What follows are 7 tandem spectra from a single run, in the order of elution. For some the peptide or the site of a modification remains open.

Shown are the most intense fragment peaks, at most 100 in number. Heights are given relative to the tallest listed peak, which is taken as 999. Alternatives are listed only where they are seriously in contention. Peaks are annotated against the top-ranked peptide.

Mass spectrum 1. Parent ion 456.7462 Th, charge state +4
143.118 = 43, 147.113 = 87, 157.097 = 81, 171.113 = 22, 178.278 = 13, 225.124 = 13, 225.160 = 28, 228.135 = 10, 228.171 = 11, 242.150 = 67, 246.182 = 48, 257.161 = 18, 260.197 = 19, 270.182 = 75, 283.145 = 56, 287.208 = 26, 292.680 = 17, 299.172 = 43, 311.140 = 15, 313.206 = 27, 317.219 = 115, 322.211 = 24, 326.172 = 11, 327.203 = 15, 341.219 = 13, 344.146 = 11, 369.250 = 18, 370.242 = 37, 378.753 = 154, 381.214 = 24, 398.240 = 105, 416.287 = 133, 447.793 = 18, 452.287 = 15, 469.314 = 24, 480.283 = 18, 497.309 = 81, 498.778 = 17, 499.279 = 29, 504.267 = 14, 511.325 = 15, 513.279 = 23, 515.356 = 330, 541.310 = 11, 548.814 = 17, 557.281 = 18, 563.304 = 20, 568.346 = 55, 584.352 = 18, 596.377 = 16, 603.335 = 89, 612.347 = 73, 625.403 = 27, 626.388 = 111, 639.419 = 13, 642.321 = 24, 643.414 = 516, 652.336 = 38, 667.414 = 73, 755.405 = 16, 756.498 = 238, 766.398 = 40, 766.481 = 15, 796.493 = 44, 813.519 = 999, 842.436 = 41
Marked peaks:
| m/z | ion |
|---|---|
| 147.11 | y(1) +K |
| 513.28 | y(5) |
| 642.32 | y(6) +E |
| 755.41 | y(7) +L |
| 842.44 | y(8) +S |
| 557.28 | y(11)++ +N[Deamidated]GV |
| 499.28 | y(15)+++ |
| 541.31 | b(5) |
| 612.35 | b(6) +A |
| 584.35 | a(6) |
Assignment: GDRVLAVN[Deamidated]GVSLEGATHK (fairly confident, 85%)
Mods: deamidation on N8
Precursor error: +1.1 ppm
Explained intensity: 8%
Bond coverage: 9 of 17

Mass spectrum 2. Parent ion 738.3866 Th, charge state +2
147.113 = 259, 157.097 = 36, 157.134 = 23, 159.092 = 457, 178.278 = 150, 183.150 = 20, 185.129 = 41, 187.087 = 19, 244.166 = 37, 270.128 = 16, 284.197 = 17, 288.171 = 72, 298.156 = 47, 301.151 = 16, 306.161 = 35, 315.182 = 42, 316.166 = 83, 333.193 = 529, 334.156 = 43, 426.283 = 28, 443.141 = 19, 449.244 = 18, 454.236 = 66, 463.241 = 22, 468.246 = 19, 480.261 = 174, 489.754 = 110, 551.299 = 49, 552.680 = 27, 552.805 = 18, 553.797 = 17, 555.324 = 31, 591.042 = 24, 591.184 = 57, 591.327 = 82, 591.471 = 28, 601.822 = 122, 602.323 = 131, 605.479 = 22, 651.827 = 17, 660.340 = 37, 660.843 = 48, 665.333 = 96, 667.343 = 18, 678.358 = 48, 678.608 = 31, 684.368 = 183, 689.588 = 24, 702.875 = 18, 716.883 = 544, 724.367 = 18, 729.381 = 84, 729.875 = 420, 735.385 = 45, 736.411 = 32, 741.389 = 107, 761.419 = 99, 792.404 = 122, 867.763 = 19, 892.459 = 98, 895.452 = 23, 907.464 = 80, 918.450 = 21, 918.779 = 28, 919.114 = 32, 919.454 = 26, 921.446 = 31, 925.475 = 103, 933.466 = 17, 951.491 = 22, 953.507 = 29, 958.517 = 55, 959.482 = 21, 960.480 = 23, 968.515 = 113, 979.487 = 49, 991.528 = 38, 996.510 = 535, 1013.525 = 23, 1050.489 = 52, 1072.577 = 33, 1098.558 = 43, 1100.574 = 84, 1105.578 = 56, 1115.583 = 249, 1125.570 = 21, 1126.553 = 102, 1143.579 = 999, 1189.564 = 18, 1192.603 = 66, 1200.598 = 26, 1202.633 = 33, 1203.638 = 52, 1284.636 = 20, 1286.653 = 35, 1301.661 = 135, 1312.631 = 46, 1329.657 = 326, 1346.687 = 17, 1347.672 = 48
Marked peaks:
| m/z | ion |
|---|---|
| 147.11 | y(1) +K |
| 333.19 | y(2) +W |
| 480.26 | y(3) +F |
| 551.30 | y(4) +A |
| 735.39 | y(6) +PS |
| 792.40 | y(7) +G |
| 921.45 | y(8) +E |
| 1050.49 | y(9) +E |
| 660.34 | y(11)++ +LR |
| 157.10 | b(1) +[Carbamyl]-I |
| 426.28 | b(3) +LR |
| 555.32 | b(4) +E |
| 684.37 | b(5) +E |
| 741.39 | b(6) +G |
| 925.48 | b(8) +PS |
| 463.24 | b(8)++ |
| 996.51 | b(9) +A |
| 1143.58 | b(10) +F |
| 1329.66 | b(11) +W |
| 665.33 | b(11)++ |
| 315.18 | y(2)-H2O |
| 316.17 | y(2)-NH3 |
| 1189.56 | y(10)-NH3 |
| 1301.66 | y(11)-H2O |
| 651.83 | y(11)-NH3++ |
| 667.34 | b(5)-NH3 |
| 724.37 | b(6)-NH3 |
| 907.46 | b(8)-H2O |
| 454.24 | b(8)-H2O++ |
| 979.49 | b(9)-NH3 |
| 489.75 | b(9)-H2O++ |
| 1125.57 | b(10)-H2O |
| 1126.55 | b(10)-NH3 |
| 1312.63 | b(11)-NH3 |
| 968.52 | a(9) |
| 1115.58 | a(10) |
| 729.38 | precursor-H2O++ |
| 729.88 | precursor-NH3++ |
| 306.16 | int. FW-CO |
| 334.16 | int. FW |
| 159.09 | immonium W |
| 660.84 | y(11)++ iso1 |
Assignment: [Carbamyl]-ILREEGPSAFWK (fairly confident, 85%)
Mods: carbamylation on the N-terminus
Precursor error: +1.2 ppm
Explained intensity: 68%
Bond coverage: 9 of 11

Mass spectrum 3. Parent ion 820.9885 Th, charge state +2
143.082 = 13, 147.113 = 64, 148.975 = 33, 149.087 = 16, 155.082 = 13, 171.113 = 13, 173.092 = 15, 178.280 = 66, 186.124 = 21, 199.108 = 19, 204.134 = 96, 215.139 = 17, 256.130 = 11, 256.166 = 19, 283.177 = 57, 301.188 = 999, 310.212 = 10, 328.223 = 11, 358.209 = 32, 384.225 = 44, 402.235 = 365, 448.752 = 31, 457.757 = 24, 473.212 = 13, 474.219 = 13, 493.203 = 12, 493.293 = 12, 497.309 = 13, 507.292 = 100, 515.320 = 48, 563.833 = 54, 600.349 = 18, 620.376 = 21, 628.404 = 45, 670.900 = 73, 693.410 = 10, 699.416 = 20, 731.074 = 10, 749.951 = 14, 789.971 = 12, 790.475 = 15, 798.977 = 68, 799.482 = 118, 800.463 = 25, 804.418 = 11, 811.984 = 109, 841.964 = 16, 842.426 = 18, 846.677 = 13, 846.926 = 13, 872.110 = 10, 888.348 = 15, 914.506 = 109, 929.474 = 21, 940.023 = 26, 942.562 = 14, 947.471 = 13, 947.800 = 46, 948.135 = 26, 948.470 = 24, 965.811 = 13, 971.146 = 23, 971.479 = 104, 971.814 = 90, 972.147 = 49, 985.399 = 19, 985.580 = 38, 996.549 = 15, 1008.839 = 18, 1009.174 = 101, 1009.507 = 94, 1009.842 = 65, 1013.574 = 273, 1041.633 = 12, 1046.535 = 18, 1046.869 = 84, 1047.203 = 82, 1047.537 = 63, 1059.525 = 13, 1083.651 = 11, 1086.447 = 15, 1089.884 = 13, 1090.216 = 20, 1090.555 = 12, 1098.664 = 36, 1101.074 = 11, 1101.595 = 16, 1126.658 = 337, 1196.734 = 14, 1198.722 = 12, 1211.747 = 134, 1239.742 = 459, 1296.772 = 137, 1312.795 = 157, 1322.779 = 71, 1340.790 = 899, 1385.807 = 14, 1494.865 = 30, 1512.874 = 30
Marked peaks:
| m/z | ion |
|---|---|
| 147.11 | y(1) +K |
| 204.13 | y(2) +G |
| 301.19 | y(3) +P |
| 402.24 | y(4) +T |
| 515.32 | y(5) +I |
| 628.40 | y(6) +L |
| 942.56 | y(9) +TNV |
| 1041.63 | y(10) +V |
| 1385.81 | y(13) +STR |
| 693.41 | y(13)++ |
| 749.95 | y(14)++ +L |
| 143.08 | b(1) +[Carbamyl]-V |
| 256.17 | b(2) +L |
| 600.35 | b(5) +STR |
| 699.42 | b(6) +V |
| 800.46 | b(7) +T |
| 914.51 | b(8) +N |
| 457.76 | b(8)++ |
| 1013.57 | b(9) +V |
| 507.29 | b(9)++ |
| 1126.66 | b(10) +L |
| 563.83 | b(10)++ |
| 1239.74 | b(11) +I |
| 620.38 | b(11)++ |
| 1340.79 | b(12) +T |
| 670.90 | b(12)++ |
| 1494.87 | b(14) +PG |
| 186.12 | y(2)-H2O |
| 283.18 | y(3)-H2O |
| 384.23 | y(4)-H2O |
| 497.31 | y(5)-H2O |
| 448.75 | b(8)-H2O++ |
| 996.55 | b(9)-NH3 |
| 1322.78 | b(12)-H2O |
| 985.58 | a(9) |
| 1098.66 | a(10) |
| 1211.75 | a(11) |
| 1312.80 | a(12) |
| 811.98 | precursor-H2O++ |
| 155.08 | int. PG |
| 171.11 | int. TP-CO |
| 199.11 | int. TP |
| 215.14 | int. IT |
| 256.13 | int. TPG |
| 310.21 | int. LIT-H2O |
| 328.22 | int. LIT |
Assignment: [Carbamyl]-VLSTRVTNVLITPGK (fairly confident, 85%)
Mods: carbamylation on the N-terminus
Precursor error: +0.2 ppm
Explained intensity: 73%
Bond coverage: 12 of 14

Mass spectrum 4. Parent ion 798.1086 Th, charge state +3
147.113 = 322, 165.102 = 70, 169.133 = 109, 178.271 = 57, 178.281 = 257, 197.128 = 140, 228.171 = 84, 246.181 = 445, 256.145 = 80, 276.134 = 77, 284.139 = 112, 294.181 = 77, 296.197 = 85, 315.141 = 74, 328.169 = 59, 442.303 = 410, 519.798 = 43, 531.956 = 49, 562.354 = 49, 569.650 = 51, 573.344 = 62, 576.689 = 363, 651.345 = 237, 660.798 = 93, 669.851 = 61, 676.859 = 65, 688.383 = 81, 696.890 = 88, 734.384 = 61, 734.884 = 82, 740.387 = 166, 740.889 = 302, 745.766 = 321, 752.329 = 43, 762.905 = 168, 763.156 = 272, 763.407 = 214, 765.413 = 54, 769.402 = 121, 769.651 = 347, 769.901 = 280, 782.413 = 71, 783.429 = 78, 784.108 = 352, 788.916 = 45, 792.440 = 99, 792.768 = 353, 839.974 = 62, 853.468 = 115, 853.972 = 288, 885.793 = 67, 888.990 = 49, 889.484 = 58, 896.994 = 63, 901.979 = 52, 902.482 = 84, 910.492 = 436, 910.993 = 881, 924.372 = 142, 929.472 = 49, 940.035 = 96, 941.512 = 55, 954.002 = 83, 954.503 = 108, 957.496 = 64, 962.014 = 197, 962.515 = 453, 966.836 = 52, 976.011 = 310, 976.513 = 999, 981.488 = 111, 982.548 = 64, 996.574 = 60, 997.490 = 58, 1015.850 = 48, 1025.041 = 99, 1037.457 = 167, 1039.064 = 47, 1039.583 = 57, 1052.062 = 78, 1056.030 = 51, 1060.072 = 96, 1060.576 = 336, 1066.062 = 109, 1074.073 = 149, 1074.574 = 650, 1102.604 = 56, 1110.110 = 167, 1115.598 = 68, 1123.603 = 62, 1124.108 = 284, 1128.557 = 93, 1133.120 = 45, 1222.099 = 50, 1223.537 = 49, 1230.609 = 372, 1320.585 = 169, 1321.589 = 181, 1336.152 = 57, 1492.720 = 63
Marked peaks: nothing assigned
Assignment: no reliable match

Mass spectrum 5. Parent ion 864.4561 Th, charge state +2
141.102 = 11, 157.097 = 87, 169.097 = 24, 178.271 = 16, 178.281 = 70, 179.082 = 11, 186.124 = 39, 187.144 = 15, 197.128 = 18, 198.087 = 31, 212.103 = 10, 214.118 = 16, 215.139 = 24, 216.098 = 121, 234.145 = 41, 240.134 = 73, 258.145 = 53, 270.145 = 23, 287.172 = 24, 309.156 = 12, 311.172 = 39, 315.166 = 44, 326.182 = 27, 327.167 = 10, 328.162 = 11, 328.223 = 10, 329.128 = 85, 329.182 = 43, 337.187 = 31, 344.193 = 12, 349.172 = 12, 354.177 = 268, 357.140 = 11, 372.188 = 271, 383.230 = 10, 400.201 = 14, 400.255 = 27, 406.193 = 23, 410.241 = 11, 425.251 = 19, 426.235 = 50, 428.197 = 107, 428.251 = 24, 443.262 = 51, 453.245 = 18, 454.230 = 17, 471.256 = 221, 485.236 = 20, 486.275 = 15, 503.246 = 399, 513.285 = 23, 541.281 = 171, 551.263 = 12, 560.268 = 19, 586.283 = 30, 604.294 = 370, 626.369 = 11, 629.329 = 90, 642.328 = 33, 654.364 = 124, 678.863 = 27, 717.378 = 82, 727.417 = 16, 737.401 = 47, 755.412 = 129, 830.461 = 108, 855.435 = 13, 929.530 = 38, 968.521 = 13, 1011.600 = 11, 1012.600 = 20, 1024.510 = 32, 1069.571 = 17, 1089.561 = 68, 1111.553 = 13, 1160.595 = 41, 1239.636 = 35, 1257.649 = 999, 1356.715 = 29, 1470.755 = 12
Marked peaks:
| m/z | ion |
|---|---|
| 234.15 | y(2) +SK |
| 349.17 | y(3) +D |
| 406.19 | y(4) +G |
| 503.25 | y(5) +P |
| 604.29 | y(6) +T |
| 717.38 | y(7) +I |
| 830.46 | y(8) +L |
| 929.53 | y(9) +V |
| 1089.56 | y(10) +C[Carbamidomethyl] |
| 1160.60 | y(11) +A |
| 1257.65 | y(12) +P |
| 629.33 | y(12)++ |
| 1356.72 | y(13) +V |
| 678.86 | y(13)++ |
| 1470.76 | y(14) +N |
| 157.10 | b(1) +[Carbamyl]-L |
| 258.15 | b(2) +T |
| 372.19 | b(3) +N |
| 471.26 | b(4) +V |
| 485.24 | y(5)-H2O |
| 586.28 | y(6)-H2O |
| 1239.64 | y(12)-H2O |
| 240.13 | b(2)-H2O |
| 354.18 | b(3)-H2O |
| 453.25 | b(4)-H2O |
| 454.23 | b(4)-NH3 |
| 344.19 | a(3) |
| 443.26 | a(4) |
| 141.10 | int. PA-CO |
| 169.10 | int. PA |
| 186.12 | int. NV-CO |
| 187.14 | int. IT-CO |
| 197.13 | int. VP |
| 198.09 | int. TN-H2O |
| 214.12 | int. NV |
| 215.14 | int. IT |
| 216.10 | int. TN |
| 311.17 | int. NVP |
| 315.17 | int. TNV |
| 328.22 | int. LIT |
| 329.13 | int. PAC[Carbamidomethyl] |
| 357.14 | int. PGDS |
| 428.20 | int. VPAC[Carbamidomethyl] |
| 486.28 | int. C[Carbamidomethyl]VLI |
| 541.28 | int. PAC[Carbamidomethyl]VL |
| 654.36 | int. PAC[Carbamidomethyl]VLI |
Assignment: [Carbamyl]-LTNVPAC[Carbamidomethyl]VLITPGDSK (fairly confident, 85%)
Mods: carbamylation on the N-terminus and carbamidomethylation on C7
Precursor error: +3.1 ppm
Explained intensity: 84%
Bond coverage: 14 of 15

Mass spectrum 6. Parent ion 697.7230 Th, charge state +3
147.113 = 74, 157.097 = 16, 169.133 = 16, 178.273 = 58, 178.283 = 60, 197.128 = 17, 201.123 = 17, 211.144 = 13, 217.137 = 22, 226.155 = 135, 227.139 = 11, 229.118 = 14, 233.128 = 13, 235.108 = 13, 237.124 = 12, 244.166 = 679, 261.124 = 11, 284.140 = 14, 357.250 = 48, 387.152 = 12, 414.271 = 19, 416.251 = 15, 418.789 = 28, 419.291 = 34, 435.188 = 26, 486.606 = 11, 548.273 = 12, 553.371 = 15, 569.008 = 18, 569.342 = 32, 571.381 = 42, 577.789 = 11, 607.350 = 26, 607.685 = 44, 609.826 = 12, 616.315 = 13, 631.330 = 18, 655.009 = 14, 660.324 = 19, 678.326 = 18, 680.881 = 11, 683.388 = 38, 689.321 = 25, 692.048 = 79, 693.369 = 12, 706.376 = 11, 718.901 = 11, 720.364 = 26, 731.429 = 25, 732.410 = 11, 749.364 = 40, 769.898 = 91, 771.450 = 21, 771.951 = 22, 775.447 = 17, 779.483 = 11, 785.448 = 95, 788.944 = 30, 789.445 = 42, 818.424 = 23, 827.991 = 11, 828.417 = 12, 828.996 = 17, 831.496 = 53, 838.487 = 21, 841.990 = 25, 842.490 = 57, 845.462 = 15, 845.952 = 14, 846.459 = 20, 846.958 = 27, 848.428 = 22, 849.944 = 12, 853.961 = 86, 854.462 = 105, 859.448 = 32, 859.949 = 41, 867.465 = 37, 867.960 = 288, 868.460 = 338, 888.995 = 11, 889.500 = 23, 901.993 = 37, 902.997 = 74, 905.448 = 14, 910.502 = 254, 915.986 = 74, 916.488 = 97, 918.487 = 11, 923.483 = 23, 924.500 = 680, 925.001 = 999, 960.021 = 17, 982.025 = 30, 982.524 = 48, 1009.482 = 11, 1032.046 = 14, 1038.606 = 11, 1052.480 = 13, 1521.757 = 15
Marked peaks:
| m/z | ion |
|---|---|
| 147.11 | y(1) +K |
| 244.17 | y(2) +P |
| 357.25 | y(3) +L |
| 553.37 | y(5) +PV |
| 569.01 | y(14)+++ |
| 607.35 | y(15)+++ +D |
| 157.10 | b(1) +[Carbamyl]-L |
| 387.15 | b(3) +DD |
| 577.79 | b(9)++ |
| 720.36 | b(11)++ +WV |
| 769.90 | b(12)++ +V |
| 818.42 | b(13)++ +P |
| 867.96 | b(14)++ +V |
| 924.50 | b(15)++ +L |
| 226.16 | y(2)-H2O |
| 227.14 | y(2)-NH3 |
| 1521.76 | b(12)-NH3 |
| 859.45 | b(14)-NH3++ |
| 915.99 | b(15)-NH3++ |
| 692.05 | precursor-NH3+++ |
| 569.34 | y(14)+++ iso1 |
| 607.69 | y(15)+++ iso1 |
| 859.95 | b(14)-NH3++ iso1 |
| 868.46 | b(14)++ iso1 |
| 916.49 | b(15)-NH3++ iso1 |
| 925.00 | b(15)++ iso1 |
Assignment: [Carbamyl]-LDDMINRPRWVVPVLPK (leaning, 75%)

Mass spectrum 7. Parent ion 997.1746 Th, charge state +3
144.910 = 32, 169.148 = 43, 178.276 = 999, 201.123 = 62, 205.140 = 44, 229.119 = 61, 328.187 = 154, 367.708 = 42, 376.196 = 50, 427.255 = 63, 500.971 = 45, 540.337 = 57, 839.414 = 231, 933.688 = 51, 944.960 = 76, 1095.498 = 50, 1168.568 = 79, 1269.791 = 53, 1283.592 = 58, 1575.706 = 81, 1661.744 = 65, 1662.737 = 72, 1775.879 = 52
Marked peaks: nothing assigned
Assignment: unidentified

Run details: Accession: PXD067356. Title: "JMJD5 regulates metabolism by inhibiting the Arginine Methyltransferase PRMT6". The study's record names Homo sapiens and Mus musculus. Sample conditions: genotype: JMJD5 wild type. enzyme=trypsin. Instrument = Orbitrap Fusion Lumos; fragmentation = HCD.